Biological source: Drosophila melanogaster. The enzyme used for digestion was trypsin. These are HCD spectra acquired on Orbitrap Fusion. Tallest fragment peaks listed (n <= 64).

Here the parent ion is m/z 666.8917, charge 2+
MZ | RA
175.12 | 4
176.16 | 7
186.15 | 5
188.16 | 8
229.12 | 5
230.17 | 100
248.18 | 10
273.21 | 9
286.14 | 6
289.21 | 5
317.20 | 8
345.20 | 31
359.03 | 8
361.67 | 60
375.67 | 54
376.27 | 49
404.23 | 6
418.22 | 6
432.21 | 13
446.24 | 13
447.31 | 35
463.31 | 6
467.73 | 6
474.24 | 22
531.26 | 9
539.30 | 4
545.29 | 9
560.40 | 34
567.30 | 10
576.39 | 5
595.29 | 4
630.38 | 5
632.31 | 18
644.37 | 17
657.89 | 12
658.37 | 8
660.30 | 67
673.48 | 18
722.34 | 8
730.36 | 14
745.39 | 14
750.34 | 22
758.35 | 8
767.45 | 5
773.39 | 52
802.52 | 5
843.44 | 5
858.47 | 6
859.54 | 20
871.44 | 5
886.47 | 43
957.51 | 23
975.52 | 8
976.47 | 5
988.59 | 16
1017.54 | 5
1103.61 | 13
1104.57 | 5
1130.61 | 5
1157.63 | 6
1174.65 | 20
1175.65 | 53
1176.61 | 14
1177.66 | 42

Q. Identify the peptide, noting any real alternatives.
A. [TMT6plex]-DEGEILAK[TMT6plex] - 99%

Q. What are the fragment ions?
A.
376.27	y1
447.31	y2
560.40	y3
673.48	y4
802.52	y5
859.54	y6
988.59	y7
345.20	b1
474.24	b2
531.26	b3
660.30	b4
773.39	b5
886.47	b6
957.51	b7
317.20	a1
446.24	a2
632.31	a4
745.39	a5
858.47	a6
657.89	precursor-H2O++
230.17	cleaved tag

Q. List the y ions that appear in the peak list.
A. y1, y2, y3, y4, y5, y6 and y7.

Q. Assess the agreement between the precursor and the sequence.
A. theoretical_mz=666.8924; error=-1.0 ppm.